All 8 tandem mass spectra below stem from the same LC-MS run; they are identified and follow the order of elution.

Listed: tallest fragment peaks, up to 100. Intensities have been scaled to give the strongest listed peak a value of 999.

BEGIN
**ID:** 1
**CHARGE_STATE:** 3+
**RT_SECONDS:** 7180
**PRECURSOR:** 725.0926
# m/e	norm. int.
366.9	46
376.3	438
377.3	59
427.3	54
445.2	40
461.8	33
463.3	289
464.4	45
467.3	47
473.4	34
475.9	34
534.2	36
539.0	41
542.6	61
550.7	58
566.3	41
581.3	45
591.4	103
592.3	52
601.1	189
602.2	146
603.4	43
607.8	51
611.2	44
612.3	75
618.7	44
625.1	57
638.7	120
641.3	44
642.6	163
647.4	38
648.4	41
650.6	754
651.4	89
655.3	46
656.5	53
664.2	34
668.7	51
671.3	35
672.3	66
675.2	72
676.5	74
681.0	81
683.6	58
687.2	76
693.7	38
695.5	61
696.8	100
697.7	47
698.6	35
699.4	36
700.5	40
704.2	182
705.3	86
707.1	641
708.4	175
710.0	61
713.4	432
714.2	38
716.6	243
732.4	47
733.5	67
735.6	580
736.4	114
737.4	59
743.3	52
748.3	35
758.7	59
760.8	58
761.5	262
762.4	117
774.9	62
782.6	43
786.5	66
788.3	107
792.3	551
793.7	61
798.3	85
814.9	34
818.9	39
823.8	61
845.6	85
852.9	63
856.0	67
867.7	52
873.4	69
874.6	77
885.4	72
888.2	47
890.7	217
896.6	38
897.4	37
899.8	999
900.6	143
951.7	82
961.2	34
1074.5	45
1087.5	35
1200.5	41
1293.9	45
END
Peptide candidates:
1) [TMT6plex]-ITPM[Oxidation]NADVIVLGLQSK[TMT6plex] - confident
Modified residues: a TMT 6/10/11-plex tag on the N-terminus, oxidation on M4 and a TMT 6/10/11-plex tag on K16
Theoretical neutral mass: 2172.2594 Da
Precursor mass error: -1.6 ppm
From protein: Actin filament-associated protein 1-like 2 (AFAP1L2, Q8N4X5)
Residues: 241-256
Stretches of unproven order: I1-A6, D7-I9
Interpreted peaks: y1 at 376.3 | y2 at 463.3 | y3 at 591.4 | y5 at 761.5 | y6 at 874.6 | b6 at 873.4 | b9++ at 601.1 | b10++ at 650.6 | b11++ at 707.1 | b12++ at 735.6 | b13++ at 792.3 | b15++ at 899.8 | b15-H2O++ at 890.7 | a6 at 845.6 | y1 isotope at 377.3 | y2 isotope at 464.4 | y3 isotope at 592.3 | y5 isotope at 762.4

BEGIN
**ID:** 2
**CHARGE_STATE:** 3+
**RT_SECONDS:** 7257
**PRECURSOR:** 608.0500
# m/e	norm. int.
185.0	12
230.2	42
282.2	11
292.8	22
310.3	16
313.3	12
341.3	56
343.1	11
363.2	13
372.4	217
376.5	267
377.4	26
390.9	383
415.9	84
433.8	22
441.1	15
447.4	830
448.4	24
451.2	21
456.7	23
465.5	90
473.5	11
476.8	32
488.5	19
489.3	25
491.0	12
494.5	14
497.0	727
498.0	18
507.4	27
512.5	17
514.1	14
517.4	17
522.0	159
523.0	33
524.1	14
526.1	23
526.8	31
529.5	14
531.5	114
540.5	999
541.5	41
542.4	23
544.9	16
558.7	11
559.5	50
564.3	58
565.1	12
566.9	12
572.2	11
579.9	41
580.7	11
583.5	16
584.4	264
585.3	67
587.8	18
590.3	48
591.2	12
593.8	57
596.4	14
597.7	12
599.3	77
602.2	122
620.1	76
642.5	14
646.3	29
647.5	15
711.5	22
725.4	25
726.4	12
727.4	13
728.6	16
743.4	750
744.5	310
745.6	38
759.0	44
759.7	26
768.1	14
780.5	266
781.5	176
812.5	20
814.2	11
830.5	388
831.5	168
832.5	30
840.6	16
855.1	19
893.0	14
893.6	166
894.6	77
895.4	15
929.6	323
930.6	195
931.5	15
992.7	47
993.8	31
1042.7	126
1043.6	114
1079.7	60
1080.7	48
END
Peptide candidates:
1) [TMT6plex]-LLQPVIVSPSGTILR - confident
Modified residues: a TMT 6/10/11-plex tag on the N-terminus
Theoretical neutral mass: 1821.1291 Da
Precursor mass error: -0.5 ppm
From protein: Syntaxin-binding protein 5 (STXBP5, Q5T5C0)
Residues: 839-853
Stretches of unproven order: L1-Q3, P4-V5, P9-S10, G11-T12, I13-R15
Interpreted peaks: y5 at 559.5 | y7 at 743.4 | y7++ at 372.4 | y8 at 830.5 | y8++ at 415.9 | y9 at 929.6 | y9++ at 465.5 | y10 at 1042.7 | y10++ at 522.0 | y12++ at 620.1 | b3 at 584.4 | b5 at 780.5 | b5++ at 390.9 | b6 at 893.6 | b6++ at 447.4 | b7 at 992.7 | b7++ at 497.0 | b8 at 1079.7 | b8++ at 540.5 | b12++ at 711.5 | y7-H2O at 725.4 | y8-H2O at 812.5 | b8-H2O++ at 531.5 | b9-H2O++ at 579.9 | b13-H2O++ at 759.0 | prec-H2O+++ at 602.2 | b3 isotope at 585.3 | y7-H2O isotope at 726.4 | y7 isotope at 744.5 | y8 isotope at 831.5 | b6 isotope at 894.6 | y9 isotope at 930.6 | b7 isotope at 993.8 | b8 isotope at 1080.7

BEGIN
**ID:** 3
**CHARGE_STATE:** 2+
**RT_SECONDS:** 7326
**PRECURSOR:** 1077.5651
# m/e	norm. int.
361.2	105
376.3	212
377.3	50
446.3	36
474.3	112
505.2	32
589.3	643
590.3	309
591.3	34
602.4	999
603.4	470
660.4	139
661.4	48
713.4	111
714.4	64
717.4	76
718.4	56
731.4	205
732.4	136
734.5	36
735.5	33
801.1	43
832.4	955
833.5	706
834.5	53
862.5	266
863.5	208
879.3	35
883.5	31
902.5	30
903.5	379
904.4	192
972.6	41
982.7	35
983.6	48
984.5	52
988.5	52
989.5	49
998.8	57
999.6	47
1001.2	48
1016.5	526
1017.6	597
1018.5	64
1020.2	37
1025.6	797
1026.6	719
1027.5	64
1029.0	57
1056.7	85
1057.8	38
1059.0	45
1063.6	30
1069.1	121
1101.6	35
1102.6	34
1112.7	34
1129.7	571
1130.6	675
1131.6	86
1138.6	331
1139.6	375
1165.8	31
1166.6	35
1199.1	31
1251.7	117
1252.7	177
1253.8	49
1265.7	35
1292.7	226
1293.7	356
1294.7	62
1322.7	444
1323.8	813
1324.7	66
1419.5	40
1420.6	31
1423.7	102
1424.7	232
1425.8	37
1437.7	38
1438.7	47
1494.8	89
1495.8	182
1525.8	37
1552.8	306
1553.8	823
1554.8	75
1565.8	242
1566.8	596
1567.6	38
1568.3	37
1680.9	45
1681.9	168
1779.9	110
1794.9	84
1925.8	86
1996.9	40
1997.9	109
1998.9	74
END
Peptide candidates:
1) [TMT6plex]-MIDAGDALIYMEPEK[TMT6plex] - confident
Modified residues: a TMT 6/10/11-plex tag on the N-terminus and a TMT 6/10/11-plex tag on K15
Theoretical neutral mass: 2153.1154 Da
Precursor mass error: +0.1 ppm
From protein: Leucine--tRNA ligase, cytoplasmic (LARS1, Q9P2J5)
Residues: 498-512
Stretches of unproven order: none
Interpreted peaks: y1 at 376.3 | y2 at 505.2 | y3 at 602.4 | y4 at 731.4 | y5 at 862.5 | y6 at 1025.6 | y7 at 1138.6 | y8 at 1251.7 | y9 at 1322.7 | y10 at 1437.7 | y11 at 1494.8 | y12 at 1565.8 | y13 at 1680.9 | b1 at 361.2 | b2 at 474.3 | b3 at 589.3 | b4 at 660.4 | b5 at 717.4 | b6 at 832.4 | b7 at 903.5 | b8 at 1016.5 | b9 at 1129.7 | b10 at 1292.7 | b11 at 1423.7 | b12 at 1552.8 | y4-H2O at 713.4 | a2 at 446.3 | a8 at 988.5 | a9 at 1101.6 | y1 isotope at 377.3 | b3 isotope at 590.3 | y3 isotope at 603.4 | b4 isotope at 661.4 | b7 isotope at 904.4

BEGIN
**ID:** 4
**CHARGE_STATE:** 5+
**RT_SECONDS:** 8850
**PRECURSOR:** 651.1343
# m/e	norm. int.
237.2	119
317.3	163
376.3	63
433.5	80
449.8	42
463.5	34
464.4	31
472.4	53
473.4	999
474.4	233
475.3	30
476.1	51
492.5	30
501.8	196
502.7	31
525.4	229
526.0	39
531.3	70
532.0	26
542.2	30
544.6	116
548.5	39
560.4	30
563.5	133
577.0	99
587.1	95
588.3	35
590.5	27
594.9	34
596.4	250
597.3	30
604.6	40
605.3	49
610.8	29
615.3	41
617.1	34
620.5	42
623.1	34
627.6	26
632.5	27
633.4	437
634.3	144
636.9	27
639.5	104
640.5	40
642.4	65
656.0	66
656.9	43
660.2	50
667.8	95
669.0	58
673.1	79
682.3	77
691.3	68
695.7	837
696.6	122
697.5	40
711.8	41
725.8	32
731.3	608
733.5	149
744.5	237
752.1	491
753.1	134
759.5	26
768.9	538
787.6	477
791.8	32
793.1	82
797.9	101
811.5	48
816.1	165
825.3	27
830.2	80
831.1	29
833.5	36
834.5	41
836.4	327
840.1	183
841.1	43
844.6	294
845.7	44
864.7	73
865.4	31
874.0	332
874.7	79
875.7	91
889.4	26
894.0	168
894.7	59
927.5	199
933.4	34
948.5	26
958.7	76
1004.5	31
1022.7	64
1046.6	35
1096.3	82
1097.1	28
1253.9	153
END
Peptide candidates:
1) [TMT6plex]-AIHYALNC[Carbamidomethyl]C[Carbamidomethyl]GLAGGVEQFISDIC[Carbamidomethyl]PK[TMT6plex] - confident
Modified residues: a TMT 6/10/11-plex tag on the N-terminus, carbamidomethylation on C8, carbamidomethylation on C9, carbamidomethylation on C23 and a TMT 6/10/11-plex tag on K25
Theoretical neutral mass: 3250.6343 Da
Precursor mass error: +0.3 ppm
From protein: CD9 antigen (CD9, P21926)
Residues: 145-169
Stretches of unproven order: A1-C8, C9-G10, E16-F18, S20-D21
Interpreted peaks: y1 at 376.3 | y2 at 473.4 | y2++ at 237.2 | y3 at 633.4 | y3++ at 317.3 | y6 at 948.5 | y10++ at 733.5 | y12++ at 811.5 | y13++ at 840.1 | y14++ at 875.7 | b8++ at 587.1 | b10++ at 695.7 | b11++ at 752.1 | b12++ at 787.6 | b13++ at 816.1 | b14++ at 844.6 | b15++ at 894.0 | b18++ at 1096.3 | b21++ at 1253.9 | y2 isotope at 474.4 | y3 isotope at 634.3

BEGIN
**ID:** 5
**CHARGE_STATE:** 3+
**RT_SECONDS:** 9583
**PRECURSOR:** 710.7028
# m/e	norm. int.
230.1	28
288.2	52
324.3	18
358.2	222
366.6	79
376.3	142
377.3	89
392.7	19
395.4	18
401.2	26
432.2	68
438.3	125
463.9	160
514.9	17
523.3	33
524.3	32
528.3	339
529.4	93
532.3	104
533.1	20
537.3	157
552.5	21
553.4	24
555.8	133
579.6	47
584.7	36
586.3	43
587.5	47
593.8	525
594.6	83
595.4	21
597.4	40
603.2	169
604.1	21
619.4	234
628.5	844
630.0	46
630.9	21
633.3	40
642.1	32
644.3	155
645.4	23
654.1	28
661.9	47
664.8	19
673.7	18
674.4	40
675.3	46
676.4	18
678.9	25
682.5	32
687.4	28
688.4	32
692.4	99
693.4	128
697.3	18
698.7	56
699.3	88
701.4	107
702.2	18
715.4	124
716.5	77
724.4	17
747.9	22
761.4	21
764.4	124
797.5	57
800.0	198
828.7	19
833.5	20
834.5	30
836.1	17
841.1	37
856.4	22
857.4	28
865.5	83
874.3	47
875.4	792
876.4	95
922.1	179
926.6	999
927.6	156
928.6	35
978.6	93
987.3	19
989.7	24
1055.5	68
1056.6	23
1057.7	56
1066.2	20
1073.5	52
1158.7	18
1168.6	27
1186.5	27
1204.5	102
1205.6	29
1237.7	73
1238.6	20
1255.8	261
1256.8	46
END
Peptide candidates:
1) [TMT6plex]-SDPDAC[Carbamidomethyl]PTMPLLAMLLR - confident
Modified residues: a TMT 6/10/11-plex tag on the N-terminus and carbamidomethylation on C6
Theoretical neutral mass: 2129.0886 Da
Precursor mass error: -0.9 ppm
From protein: Gem-associated protein 4 (GEMIN4, P57678)
Residues: 205-221
Stretches of unproven order: S1-D2, P3-D4, P10-L12
Interpreted peaks: y2 at 288.2 | y3 at 401.2 | y4 at 532.3 | y8 at 926.6 | y8++ at 463.9 | y9 at 1057.7 | y10 at 1158.7 | y11 at 1255.8 | y11++ at 628.5 | b2 at 432.2 | b4 at 644.3 | b5 at 715.4 | b5++ at 358.2 | b6 at 875.4 | b6++ at 438.3 | b8 at 1073.5 | b8++ at 537.3 | b9 at 1204.5 | b12++ at 764.4 | b13++ at 800.0 | b14++ at 865.5 | b15++ at 922.1 | b16++ at 978.6 | y5-NH3 at 586.3 | y11-H2O at 1237.7 | y11-H2O++ at 619.4 | b6-H2O at 857.4 | b8-H2O at 1055.5 | b8-H2O++ at 528.3 | b9-H2O++ at 593.8 | a5 at 687.4 | b9++ or y5 at 603.2 | b4 isotope at 645.4 | b6 isotope at 876.4 | y8 isotope at 927.6 | b8-H2O isotope at 1056.6 | b9 isotope at 1205.6 | y11-H2O isotope at 1238.6 | y11 isotope at 1256.8

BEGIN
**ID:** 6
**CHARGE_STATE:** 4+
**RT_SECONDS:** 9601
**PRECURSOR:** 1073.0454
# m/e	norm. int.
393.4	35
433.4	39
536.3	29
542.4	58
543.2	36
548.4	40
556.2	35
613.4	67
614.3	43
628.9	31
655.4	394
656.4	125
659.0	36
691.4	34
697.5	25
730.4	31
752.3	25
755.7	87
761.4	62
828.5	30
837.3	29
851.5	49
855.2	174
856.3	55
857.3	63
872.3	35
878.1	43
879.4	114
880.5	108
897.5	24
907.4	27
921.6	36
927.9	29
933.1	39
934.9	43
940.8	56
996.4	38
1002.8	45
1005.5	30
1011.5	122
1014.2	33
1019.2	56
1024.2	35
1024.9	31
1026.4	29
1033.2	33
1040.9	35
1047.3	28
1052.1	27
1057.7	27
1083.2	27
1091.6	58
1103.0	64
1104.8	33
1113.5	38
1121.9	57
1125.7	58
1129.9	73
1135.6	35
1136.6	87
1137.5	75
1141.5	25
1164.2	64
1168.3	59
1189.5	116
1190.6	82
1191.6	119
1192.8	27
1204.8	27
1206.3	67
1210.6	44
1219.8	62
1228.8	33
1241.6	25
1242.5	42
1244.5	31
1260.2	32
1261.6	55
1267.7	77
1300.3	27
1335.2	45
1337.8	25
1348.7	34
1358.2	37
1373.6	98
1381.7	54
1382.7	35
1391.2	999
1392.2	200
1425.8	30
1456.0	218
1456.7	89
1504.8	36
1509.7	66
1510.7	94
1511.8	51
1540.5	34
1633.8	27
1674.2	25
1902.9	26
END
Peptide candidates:
1) [TMT6plex]-QALIPVDEDGLEPQVC[Carbamidomethyl]VIELGGTVGDIESM[Oxidation]PFIEAFR - fairly confident
Modified residues: a TMT 6/10/11-plex tag on the N-terminus, carbamidomethylation on C16 and oxidation on M30
Theoretical neutral mass: 4288.1486 Da
Precursor mass error: +0.9 ppm
From protein: CTP synthase 1 (CTPS1, P17812)
Residues: 128-164
Stretches of unproven order: Q1-L3, D7-D9, L11-V15, C16-I27, P31-R37
Interpreted peaks: y7 at 879.4 | y8 at 1026.4 | y9 at 1113.5 | y10 at 1242.5 | y22++ at 1228.8 | y28++ at 1540.5 | b3 at 542.4 | b4 at 655.4 | b5 at 752.3 | b6 at 851.5 | b9 at 1210.6 | b10 at 1267.7 | y13-NH3 at 1510.7 | b4 isotope at 656.4

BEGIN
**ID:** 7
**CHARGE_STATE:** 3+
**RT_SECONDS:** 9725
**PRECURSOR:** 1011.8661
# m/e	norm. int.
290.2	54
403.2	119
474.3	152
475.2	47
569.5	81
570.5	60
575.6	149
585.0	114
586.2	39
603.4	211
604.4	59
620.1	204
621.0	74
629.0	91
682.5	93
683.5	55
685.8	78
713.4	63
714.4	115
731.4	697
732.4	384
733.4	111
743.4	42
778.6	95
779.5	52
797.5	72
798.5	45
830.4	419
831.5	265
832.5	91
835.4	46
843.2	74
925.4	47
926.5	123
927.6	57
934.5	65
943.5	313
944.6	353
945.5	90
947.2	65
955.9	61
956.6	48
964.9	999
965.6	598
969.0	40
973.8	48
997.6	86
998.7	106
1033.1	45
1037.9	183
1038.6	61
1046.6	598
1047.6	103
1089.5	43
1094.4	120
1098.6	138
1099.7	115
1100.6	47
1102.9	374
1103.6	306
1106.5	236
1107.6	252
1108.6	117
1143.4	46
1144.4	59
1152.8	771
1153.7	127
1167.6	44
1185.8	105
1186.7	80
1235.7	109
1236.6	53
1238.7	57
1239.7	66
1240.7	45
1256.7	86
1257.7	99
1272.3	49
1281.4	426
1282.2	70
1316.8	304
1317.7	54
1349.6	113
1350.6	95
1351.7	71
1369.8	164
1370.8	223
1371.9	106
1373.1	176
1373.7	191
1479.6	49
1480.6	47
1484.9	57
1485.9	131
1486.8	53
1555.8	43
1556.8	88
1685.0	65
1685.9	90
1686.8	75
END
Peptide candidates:
1) [TMT6plex]-ILLLDEATSALDAENEYLVQEALDR - confident
Modified residues: a TMT 6/10/11-plex tag on the N-terminus
Theoretical neutral mass: 3032.5757 Da
Precursor mass error: +0.3 ppm
From protein: ATP-binding cassette sub-family B member 10, mitochondrial (ABCB10, Q9NRK6)
Residues: 654-678
Stretches of unproven order: I1-L3, D24-R25
Interpreted peaks: y2 at 290.2 | y3 at 403.2 | y4 at 474.3 | y5 at 603.4 | y6 at 731.4 | y7 at 830.4 | y8 at 943.5 | y9 at 1106.5 | y10 at 1235.7 | y11 at 1349.6 | b3 at 569.5 | b4 at 682.5 | b5 at 797.5 | b6 at 926.5 | b7 at 997.6 | b8 at 1098.6 | b9 at 1185.8 | b10 at 1256.7 | b10++ at 629.0 | b11 at 1369.8 | b12 at 1484.9 | b13 at 1555.8 | b13++ at 778.6 | b14 at 1685.0 | b16++ at 964.9 | b18++ at 1102.9 | b23++ at 1373.1 | y6-H2O at 713.4 | y6-NH3 at 714.4 | y9-NH3 at 1089.5 | b10-H2O at 1238.7 | y4 isotope at 475.2 | y5 isotope at 604.4 | b4 isotope at 683.5 | y6 isotope at 732.4 | b5 isotope at 798.5 | y7 isotope at 831.5 | b6 isotope at 927.6 | b8 isotope at 1099.7 | b9 isotope at 1186.7 | y10 isotope at 1236.6 | y11 isotope at 1350.6

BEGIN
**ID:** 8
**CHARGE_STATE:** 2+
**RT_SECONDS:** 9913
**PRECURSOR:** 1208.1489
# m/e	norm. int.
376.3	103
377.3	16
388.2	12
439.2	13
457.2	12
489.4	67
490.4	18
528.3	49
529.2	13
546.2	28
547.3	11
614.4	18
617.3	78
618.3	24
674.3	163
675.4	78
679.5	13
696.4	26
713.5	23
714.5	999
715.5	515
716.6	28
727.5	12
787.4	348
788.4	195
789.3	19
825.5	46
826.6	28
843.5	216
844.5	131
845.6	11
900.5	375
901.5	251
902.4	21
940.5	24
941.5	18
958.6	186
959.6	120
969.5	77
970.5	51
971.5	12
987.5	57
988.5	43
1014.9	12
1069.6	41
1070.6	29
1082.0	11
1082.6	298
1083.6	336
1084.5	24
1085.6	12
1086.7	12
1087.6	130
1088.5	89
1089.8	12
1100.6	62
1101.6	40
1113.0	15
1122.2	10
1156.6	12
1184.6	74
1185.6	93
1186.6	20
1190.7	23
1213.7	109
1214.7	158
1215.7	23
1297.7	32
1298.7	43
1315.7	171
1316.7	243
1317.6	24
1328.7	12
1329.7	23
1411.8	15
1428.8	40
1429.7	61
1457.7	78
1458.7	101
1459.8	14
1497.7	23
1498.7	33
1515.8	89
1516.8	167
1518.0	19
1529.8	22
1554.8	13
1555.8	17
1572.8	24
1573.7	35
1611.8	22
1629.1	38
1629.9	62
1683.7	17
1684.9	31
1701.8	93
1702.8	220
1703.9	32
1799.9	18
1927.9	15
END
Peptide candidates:
1) [Acetyl]-MITSAAGIISLLDEDEPQLK[TMT6plex] - confident
Modified residues: acetylation on the N-terminus and a TMT 6/10/11-plex tag on K20
Theoretical neutral mass: 2414.2817 Da
Precursor mass error: +0.6 ppm
From protein: 26S proteasome non-ATPase regulatory subunit 1 (PSMD1, Q99460)
Residues: 1-20
Stretches of unproven order: M1-T3, S4-A5, P17-Q18
Interpreted peaks: y1 at 376.3 | y2 at 489.4 | y4 at 714.5 | y5 at 843.5 | y6 at 958.6 | y7 at 1087.6 | y9 at 1315.7 | y10 at 1428.8 | y11 at 1515.8 | b3 at 388.2 | b5 at 546.2 | b6 at 617.3 | b7 at 674.3 | b8 at 787.4 | b9 at 900.5 | b10 at 987.5 | b11 at 1100.6 | b12 at 1213.7 | b13 at 1328.7 | b14 at 1457.7 | b15 at 1572.8 | b16 at 1701.8 | y4-H2O at 696.4 | y5-H2O at 825.5 | y6-H2O at 940.5 | y7-H2O at 1069.6 | y8-H2O at 1184.6 | y8-NH3 at 1185.6 | y9-H2O at 1297.7 | y9-NH3 at 1298.7 | y11-H2O at 1497.7 | y11-NH3 at 1498.7 | y12-NH3 at 1611.8 | b4-H2O at 457.2 | b5-H2O at 528.3 | b10-H2O at 969.5 | b11-H2O at 1082.6 | b11-NH3 at 1083.6 | b15-H2O at 1554.8 | a14 at 1429.7 | y1 isotope at 377.3 | y2 isotope at 490.4 | b5-H2O isotope at 529.2 | b5 isotope at 547.3 | b6 isotope at 618.3 | b7 isotope at 675.4 | y4 isotope at 715.5 | b8 isotope at 788.4 | y5 isotope at 844.5 | b9 isotope at 901.5 | y6 isotope at 959.6 | b10-H2O isotope at 970.5 | b10 isotope at 988.5 | b11-NH3 isotope at 1084.5 | y7 isotope at 1088.5 | b11 isotope at 1101.6 | y8-NH3 isotope at 1186.6

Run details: The sample derives from Homo sapiens. Digestion enzyme: trypsin. The fragmentation method was CID, and the measurements were made on Orbitrap Fusion Lumos. Low-resolution MS/MS; allow 0.5 m/z on fragment masses.